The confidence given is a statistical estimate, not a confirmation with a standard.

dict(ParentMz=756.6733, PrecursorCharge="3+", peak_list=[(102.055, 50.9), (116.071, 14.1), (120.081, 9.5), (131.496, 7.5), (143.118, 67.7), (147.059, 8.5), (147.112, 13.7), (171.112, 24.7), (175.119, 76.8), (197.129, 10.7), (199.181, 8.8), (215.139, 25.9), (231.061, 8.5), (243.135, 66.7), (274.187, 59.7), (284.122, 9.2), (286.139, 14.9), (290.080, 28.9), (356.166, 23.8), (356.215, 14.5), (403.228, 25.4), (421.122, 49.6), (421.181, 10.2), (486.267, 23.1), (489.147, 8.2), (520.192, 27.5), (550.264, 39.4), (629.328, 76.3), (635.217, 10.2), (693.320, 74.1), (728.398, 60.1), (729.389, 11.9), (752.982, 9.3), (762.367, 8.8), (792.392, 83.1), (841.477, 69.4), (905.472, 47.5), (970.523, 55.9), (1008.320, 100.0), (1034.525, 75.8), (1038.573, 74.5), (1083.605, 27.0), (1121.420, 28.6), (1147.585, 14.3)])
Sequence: C[+71.0371]DMVDDEELLELVE[+14.0157]M[+15.9949]EVR
Confidence in the match: weak
Next best: -
Neutral mass: 2266.998 Da
Assignments: 102.055 -> imm. E, 147.059 -> a1, 175.119 -> y1, 215.139 -> int. EL-CO, 231.061 -> int. DD, 243.135 -> int. EL, 274.187 -> y2, 290.080 -> b2, 356.215 -> int. ELL, 403.228 -> y3, 421.122 -> b3, 486.267 -> y4-CH4SO, 489.147 -> int. DDEE, 520.192 -> b4, 550.264 -> y4, 629.328 -> y5-CH4SO, 635.217 -> b5, 693.320 -> y5, 728.398 -> y6-CH4SO, 792.392 -> y6, 841.477 -> y7-CH4SO, 905.472 -> y7, 970.523 -> y8-CH4SO, 1008.320 -> b8, 1034.525 -> y8, 1083.605 -> y9-CH4SO, 1121.420 -> b9, 1147.585 -> y9

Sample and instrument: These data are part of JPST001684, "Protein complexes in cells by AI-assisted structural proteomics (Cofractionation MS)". Derived from Bacillus subtilis subsp. subtilis str. 168. Enzymatic digestion was performed using trypsin. Spectra from Q Exactive.